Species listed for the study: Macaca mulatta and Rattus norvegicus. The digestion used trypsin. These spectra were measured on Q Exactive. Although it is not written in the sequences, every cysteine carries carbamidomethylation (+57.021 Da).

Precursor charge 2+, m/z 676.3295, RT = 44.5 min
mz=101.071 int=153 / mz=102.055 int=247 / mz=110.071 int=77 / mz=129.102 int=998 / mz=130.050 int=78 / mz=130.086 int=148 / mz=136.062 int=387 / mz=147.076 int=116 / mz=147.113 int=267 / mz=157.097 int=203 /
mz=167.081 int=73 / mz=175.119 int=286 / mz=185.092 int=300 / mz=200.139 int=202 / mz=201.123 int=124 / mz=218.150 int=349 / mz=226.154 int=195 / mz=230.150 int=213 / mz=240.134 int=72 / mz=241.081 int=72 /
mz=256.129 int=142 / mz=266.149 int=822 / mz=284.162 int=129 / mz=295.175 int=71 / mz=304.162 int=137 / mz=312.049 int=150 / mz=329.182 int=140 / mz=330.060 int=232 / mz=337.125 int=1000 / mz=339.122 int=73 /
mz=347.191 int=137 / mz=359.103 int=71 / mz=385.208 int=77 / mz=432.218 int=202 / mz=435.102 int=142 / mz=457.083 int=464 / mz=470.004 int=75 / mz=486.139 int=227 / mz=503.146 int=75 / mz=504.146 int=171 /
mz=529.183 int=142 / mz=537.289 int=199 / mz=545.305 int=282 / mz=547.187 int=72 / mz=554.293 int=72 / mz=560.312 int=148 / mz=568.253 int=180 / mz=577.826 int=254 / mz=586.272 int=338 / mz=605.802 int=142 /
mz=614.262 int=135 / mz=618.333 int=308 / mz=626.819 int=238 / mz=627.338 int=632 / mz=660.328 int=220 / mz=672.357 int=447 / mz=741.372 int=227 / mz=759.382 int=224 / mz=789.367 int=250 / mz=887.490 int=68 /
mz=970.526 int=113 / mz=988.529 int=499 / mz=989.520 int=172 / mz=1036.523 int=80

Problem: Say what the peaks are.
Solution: 129.10 y1-H2O | 266.15 b3-H3PO4 | 627.34 parent-H3PO4²⁺ | 988.53 y9 | 672.36 y6 | 218.15 y2 | 147.11 y1 | 102.06 E immonium | 741.37 y7-H2O | 759.38 y7 | 200.14 y2-H2O | 130.09 y1-NH3 | 329.18 y3-H2O | 347.19 y3 | 284.16 int. SPV | 201.12 y2-NH3 | 970.53 y9-H2O | 1036.52 b10-H3PO4 | 167.08 b2-H3PO4 | 554.29 b11-H3PO4²⁺ | 887.49 y8

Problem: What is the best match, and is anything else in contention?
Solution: S(ph)PVTKSPVEEAK
Confidence in the match: 0.95

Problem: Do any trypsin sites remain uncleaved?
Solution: The chain stayed uncut after K5, which makes 1.

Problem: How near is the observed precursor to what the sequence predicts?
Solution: Using the theoretical m/z of 676.3289, one obtains an error of +0.9 ppm.

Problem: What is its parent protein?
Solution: Neurofilament medium polypeptide (NEFM, F6XT64, Macaca mulatta), residues 683 to 694 (not unique: other genes encoding it, 1).